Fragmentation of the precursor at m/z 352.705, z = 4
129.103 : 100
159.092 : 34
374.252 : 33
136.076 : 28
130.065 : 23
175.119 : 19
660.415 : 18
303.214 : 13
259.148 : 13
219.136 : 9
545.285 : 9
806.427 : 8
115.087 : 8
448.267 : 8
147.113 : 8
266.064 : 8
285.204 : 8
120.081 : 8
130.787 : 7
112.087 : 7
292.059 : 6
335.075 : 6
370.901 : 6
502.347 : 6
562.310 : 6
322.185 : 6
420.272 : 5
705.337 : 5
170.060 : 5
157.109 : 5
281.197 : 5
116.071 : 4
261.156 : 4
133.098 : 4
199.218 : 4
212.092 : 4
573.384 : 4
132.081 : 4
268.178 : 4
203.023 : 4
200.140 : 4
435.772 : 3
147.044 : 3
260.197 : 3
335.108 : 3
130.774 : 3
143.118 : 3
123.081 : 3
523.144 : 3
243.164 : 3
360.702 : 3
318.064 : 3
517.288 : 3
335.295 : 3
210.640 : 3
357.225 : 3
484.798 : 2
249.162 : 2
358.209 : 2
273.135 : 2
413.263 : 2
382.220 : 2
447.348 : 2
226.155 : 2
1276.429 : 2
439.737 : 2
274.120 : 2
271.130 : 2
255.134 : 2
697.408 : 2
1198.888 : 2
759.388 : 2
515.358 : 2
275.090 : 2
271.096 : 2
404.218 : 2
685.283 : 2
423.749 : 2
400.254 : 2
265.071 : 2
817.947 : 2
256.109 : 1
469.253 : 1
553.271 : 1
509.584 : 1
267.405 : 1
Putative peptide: RKYNWSAKAKR (99%)
Modified residues: none
Calculated mass: 1406.7895 Da
Bond coverage: 9 of 10
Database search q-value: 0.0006
Protein: Large ribosomal subunit protein eL37 (RPL37, P61927)
Protein's organism: Homo sapiens
Measured neutral mass: 1406.791 Da
Order not fixed by the main ion series: R1-K2
Fragment assignments:
- 112.087: imm(R-17)
- 136.076: imm(Y)
- 157.109: y1-18
- 159.092: imm(W)
- 175.119: y1
- 243.164: y4-17^2
- 268.178: b2-17
- 285.204: b2
- 303.214: y2
- 357.225: y3-17
- 358.209: int(SAKA)
- 374.252: y3
- 420.272: a3
- 423.749: y7^2
- 448.267: b3
- 502.347: y4
- 545.285: b4-17
- 562.310: b4
- 573.384: y5
- 660.415: y6

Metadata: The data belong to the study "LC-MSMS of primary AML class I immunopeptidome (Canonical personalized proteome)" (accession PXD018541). The sample was obtained from Homo sapiens. Conditions of this sample: material: leukemic blasts; clinical group: acute myeloid leukemia; extract: MHC class I peptides. Keep in mind that nobody digested this sample with a protease before measuring it. Instrument = Q Exactive HF.